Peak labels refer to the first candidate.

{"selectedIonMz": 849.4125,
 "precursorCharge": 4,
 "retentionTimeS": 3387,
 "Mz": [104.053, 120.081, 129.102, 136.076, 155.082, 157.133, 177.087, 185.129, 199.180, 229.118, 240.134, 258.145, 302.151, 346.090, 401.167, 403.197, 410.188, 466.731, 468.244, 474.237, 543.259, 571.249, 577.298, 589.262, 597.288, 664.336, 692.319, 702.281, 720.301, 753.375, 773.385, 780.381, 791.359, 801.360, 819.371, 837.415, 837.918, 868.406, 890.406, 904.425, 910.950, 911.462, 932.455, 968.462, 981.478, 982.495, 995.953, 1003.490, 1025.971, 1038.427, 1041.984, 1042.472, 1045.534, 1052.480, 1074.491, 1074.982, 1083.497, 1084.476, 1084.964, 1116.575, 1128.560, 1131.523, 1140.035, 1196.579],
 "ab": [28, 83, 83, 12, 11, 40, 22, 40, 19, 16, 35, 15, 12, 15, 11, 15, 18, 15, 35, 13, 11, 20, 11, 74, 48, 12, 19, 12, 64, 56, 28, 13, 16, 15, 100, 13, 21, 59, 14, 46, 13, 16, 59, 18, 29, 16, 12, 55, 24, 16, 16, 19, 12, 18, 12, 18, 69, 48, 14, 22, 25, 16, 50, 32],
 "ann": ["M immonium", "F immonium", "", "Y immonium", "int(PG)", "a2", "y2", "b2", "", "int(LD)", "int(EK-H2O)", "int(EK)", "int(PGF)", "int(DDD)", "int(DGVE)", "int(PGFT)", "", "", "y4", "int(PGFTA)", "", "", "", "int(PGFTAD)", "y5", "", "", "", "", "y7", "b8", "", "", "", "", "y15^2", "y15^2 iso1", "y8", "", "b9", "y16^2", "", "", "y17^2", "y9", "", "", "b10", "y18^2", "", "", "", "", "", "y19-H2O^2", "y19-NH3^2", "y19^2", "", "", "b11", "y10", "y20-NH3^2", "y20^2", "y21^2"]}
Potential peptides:
1) IAPGFTADMVLLDDDFNTCKVFIDGVEKYSA, very strong
PTMs: none; Precursor mass error: +1.8 ppm; Protein: N-acetylglucosamine-6-phosphate deacetylase (Amuc_0948, B2UQP5); Protein positions: 352-382; Organism: Akkermansia muciniphila; Residues whose order the peaks leave open: I1-A2, P3-D8, N17-V21, G25-V26, K28-Y29, S30-A31

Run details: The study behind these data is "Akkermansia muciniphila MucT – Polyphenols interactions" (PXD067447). Material from Akkermansia muciniphila ATCC BAA-835 was analysed. Experimental condition: strain: MucT (ATCC BAA-835); material: cells; medium: basal medium; treatment: vehicle control; time: 21 h. The protein sample was treated with trypsin for digestion. Fragment spectra were generated by HCD and measured on Orbitrap Exploris 480.